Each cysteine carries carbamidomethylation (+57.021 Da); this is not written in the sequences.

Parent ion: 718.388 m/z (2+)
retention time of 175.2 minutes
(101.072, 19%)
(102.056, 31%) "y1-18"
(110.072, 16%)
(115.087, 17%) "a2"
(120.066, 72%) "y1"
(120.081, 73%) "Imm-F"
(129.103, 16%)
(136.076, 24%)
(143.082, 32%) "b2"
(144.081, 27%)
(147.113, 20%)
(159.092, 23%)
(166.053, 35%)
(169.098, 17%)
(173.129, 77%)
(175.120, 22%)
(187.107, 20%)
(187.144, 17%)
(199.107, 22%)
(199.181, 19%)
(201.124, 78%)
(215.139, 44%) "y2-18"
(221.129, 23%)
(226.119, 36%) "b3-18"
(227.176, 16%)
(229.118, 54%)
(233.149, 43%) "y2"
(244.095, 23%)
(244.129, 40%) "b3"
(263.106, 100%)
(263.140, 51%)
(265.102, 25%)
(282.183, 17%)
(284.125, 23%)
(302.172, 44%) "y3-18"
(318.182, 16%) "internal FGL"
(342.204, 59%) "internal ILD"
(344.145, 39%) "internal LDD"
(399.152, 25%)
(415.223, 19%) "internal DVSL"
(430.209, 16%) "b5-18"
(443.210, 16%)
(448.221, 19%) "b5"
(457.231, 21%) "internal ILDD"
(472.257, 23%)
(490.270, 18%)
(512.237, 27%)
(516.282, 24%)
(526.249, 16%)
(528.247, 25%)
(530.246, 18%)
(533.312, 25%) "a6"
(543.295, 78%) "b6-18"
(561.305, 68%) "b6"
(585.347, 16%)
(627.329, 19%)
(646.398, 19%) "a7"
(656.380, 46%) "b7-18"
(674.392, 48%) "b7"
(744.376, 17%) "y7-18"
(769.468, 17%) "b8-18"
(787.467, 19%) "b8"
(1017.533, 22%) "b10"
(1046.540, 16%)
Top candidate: AATFGLILDDVSLT
ID confidence: very strong
Chemical formula: C65H106N14O22
Bonds covered: 9 of 13
Order not shown by the fragments: F4-G5, V11-S12

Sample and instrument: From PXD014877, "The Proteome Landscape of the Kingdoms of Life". A survey of the proteomes of about 100 taxonomically diverse organisms from all kingdoms of life (bacteria, archaea, protists, fungi, plants, animals), measured with one standardized workflow using a microstructured chromatography column. Eukaryotic digests were split into 8 high-pH reversed-phase fractions, while prokaryotes were measured as single runs. The data are used to compare proteome composition across species and to train peptide property prediction. Automated in-StageTip (PreOmics iST) lysis, reduction and alkylation at 95 °C, trypsin/LysC digestion; eukaryotic peptides fractionated into 8 high-pH reversed-phase fractions; nanoLC on uPAC micropillar columns, label-free DDA on Q Exactive HF-X. Sample conditions: organism: Gallus gallus; fraction: high-pH fraction 7. Enzyme: trypsin. Ion dissociation was performed by HCD.